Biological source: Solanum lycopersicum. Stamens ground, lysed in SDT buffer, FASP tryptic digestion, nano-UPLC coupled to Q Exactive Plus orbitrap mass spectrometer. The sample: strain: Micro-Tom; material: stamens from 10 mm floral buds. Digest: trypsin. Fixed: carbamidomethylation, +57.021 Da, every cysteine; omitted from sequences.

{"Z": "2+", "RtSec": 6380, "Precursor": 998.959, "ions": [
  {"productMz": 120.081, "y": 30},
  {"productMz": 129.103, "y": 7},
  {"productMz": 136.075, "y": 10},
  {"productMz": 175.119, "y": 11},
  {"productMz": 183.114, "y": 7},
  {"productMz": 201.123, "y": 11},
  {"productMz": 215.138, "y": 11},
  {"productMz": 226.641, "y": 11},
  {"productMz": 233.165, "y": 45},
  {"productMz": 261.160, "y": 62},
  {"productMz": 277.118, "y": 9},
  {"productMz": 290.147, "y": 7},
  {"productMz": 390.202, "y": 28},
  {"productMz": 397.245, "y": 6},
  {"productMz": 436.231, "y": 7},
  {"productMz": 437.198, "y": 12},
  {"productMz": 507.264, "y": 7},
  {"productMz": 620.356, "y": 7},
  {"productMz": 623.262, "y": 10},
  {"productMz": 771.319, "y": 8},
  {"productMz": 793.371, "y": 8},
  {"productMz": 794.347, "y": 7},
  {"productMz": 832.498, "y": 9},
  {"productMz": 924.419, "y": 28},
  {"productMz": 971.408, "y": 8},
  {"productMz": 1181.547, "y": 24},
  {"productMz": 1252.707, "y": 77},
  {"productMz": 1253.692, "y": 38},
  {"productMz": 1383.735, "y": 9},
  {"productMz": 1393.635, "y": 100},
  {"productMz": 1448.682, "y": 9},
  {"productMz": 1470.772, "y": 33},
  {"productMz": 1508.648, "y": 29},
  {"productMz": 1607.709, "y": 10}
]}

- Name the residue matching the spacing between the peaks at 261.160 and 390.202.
  The spacing of 129.042 matches glutamate (E), whose residue mass is 129.043.

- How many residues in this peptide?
  It has 18 residues.

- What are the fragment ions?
  175.119 [y1] | 437.198 [y3] | 623.262 [y5] | 793.371 [y7] | 924.419 [y8] | 1181.547 [y11] | 1393.635 [y13] | 1508.648 [y14] | 1607.709 [y15] | 261.160 [b2] | 390.202 [b3] | 233.165 [a2] | 183.114 [int. TV-H2O] | 201.123 [int. TV] | 277.118 [int. FE] | 120.081 [immonium F]

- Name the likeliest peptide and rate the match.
  #1 LFEVDPDGTVMAVADMMR (very strong)
Probable co-eluting peptide: IAAFVPNDGCLNYIEENDEVLIAGFGR (3+), giving 436.231 [y4] | 507.264 [y5] | 620.356 [y6] | 832.498 [y8]